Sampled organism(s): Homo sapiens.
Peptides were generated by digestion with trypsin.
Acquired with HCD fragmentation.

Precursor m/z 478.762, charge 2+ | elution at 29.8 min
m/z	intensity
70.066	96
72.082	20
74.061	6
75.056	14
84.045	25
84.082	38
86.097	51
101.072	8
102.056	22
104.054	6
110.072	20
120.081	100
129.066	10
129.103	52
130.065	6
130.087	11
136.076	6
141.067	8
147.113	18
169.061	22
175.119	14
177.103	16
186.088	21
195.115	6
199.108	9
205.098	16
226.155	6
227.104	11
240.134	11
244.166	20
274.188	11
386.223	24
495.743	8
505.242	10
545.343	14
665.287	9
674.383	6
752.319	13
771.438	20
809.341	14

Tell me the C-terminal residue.
R (arginine).

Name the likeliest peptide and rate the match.
GQPESGILR (high)

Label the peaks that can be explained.
imm P (70.066); imm E-H2O (84.045); imm L/I (86.097); imm Q (101.072); imm E (102.056); b2-NH3 (169.061); y1 (175.119); b2 (186.088); y7^2 (386.223); y5 (545.343); y6 (674.383); y7 (771.438)

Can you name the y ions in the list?
y1, y5, y6 and y7.